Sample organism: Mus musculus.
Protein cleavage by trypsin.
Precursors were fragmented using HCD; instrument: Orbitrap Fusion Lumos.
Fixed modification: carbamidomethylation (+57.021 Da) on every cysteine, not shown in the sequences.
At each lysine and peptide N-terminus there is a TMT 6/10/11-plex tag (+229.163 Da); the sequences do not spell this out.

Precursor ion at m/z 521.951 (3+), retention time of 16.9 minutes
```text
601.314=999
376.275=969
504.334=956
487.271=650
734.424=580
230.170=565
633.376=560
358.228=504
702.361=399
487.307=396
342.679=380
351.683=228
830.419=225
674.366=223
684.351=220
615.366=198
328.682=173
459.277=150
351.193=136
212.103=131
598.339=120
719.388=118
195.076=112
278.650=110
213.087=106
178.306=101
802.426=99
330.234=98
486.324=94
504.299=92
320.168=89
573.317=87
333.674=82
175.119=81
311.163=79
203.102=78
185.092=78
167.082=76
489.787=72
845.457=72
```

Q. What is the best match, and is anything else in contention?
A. QENTQTEQK
Estimated confidence: 0.99

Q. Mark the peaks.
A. b3 = 601.314, y1 = 376.275, y2 = 504.334, b2 = 487.271, y4 = 734.424, tag ion = 230.170, y3 = 633.376, b1 = 358.228, b4 = 702.361, y2-NH3 = 487.307, b5 = 830.419, a4 = 674.366, b4-H2O = 684.351, y3-H2O = 615.366, a2 = 459.277, a5 = 802.426, a1 = 330.234, y2-H2O = 486.324, a3 = 573.317, y5-NH3 = 845.457

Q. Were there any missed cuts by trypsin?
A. Count: 0.

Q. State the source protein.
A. Kinesin-1 heavy chain (Kif5b, Q61768), residues 214 to 222.

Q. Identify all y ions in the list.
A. y1, y2, y3 and y4.

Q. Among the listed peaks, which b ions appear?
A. b1, b2, b3, b4 and b5.